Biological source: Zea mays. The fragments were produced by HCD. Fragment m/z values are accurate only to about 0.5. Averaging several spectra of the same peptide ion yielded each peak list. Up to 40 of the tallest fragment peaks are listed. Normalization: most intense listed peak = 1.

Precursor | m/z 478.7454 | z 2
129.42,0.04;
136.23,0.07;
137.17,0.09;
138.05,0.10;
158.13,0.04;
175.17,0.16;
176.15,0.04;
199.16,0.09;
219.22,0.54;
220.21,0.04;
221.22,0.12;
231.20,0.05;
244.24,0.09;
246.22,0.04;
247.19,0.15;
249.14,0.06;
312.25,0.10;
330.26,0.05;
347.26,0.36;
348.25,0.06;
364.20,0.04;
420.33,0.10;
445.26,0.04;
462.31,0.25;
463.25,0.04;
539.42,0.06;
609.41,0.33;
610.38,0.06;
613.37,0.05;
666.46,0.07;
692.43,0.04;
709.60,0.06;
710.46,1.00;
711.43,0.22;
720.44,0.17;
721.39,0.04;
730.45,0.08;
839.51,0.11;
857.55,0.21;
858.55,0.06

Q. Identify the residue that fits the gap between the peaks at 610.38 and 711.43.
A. The match is threonine (T): gap 101.05, residue mass 101.05.

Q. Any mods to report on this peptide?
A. None.

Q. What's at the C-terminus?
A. Arginine, R.

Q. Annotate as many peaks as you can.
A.
* 175.17 = y1 +R
* 246.22 = y2 +A
* 347.26 = y3 +T
* 462.31 = y4 +D
* 609.41 = y5 +F
* 710.46 = y6 +T
* 857.55 = y7 +F
* 247.19 = b2 +VF
* 348.25 = b3 +T
* 610.38 = b5 +FD
* 711.43 = b6 +T
* 158.13 = y1-NH3
* 445.26 = y4-NH3
* 692.43 = y6-H2O
* 839.51 = y7-H2O
* 420.33 = y7-H2O^2
* 219.22 = a2
* 463.25 = y4 isotope
* 858.55 = y7 isotope

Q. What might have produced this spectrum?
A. VFTFDTAR
Confidence: 99%